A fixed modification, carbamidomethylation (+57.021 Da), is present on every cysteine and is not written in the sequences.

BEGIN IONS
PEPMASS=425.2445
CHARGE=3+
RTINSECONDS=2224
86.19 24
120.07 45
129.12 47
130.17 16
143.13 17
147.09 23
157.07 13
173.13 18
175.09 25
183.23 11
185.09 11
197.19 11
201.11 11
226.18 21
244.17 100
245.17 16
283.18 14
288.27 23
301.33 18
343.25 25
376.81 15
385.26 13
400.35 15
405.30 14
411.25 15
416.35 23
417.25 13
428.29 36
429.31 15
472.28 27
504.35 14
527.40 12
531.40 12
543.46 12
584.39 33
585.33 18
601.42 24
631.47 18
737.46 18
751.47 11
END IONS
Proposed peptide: KIDAVGM(ox)SLVPK
Est. probability: 50%
Close rivals: KLDAVGM(ox)SLVPK 50%
Leucine and isoleucine cannot be told apart here.
Precursor neutral mass: 1272.712 Da
Peak annotations (best match): y2 = 244.17 | y1-H2O = 129.12 | b4 = 428.29 | b6 = 584.39 | y3 = 343.25 | immonium L/I = 86.19 | y1 = 147.09 | y2-H2O = 226.18 | b4-NH3 = 411.25 | y5 = 543.46 | b5 = 527.40

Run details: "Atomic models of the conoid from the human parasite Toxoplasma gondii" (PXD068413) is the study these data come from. Origin (species): Toxoplasma gondii. Proteins were proteolysed with trypsin. The peptides were measured on Orbitrap Eclipse. Fragment m/z values are accurate only to about 0.5.